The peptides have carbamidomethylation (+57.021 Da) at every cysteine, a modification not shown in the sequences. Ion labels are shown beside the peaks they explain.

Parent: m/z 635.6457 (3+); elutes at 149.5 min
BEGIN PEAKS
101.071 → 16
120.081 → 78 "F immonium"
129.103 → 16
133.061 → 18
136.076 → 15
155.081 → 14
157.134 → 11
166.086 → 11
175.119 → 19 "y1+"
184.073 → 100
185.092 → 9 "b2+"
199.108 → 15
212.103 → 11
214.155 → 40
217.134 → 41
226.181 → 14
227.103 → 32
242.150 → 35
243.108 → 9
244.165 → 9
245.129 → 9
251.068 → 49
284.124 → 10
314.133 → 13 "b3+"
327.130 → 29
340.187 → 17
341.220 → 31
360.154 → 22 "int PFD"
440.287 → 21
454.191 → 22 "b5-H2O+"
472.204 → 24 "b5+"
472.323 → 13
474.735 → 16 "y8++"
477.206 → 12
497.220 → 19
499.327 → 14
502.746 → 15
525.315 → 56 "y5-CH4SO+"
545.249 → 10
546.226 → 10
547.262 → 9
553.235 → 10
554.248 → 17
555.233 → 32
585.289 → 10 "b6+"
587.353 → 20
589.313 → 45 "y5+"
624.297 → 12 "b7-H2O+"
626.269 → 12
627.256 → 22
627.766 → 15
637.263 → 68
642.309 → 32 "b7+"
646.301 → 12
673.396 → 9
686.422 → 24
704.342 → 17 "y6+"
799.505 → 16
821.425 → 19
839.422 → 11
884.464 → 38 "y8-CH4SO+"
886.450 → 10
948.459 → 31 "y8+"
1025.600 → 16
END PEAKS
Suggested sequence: (+26.02)-TGETGLGPFAPFDPLGM(+15.99)R [85%]; alternatively something unlisted [15%]
Mods: an acetaldehyde adduct on the N-terminus and oxidation on M17 | Precursor mass error: +0.8 ppm | Explained intensity: 31% | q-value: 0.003 | From protein: Chlorophyll a-b binding protein, chloroplastic (D9Q98_008432, A0A9D4TGL7) | Organism: Chlorella vulgaris | Residues the ladder does not order: T1-G2, T4-G5, P8-A10, P11-F12, P14-M17

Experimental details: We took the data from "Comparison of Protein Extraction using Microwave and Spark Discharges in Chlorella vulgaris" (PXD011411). The analysed material came from Chlorella vulgaris. Sample details: material: whole cells; treatment: spark discharge; extract: pellet; time: directly processed. Protease: trypsin. The peptide ions were fragmented by HCD; the mass spectrometer was Q Exactive.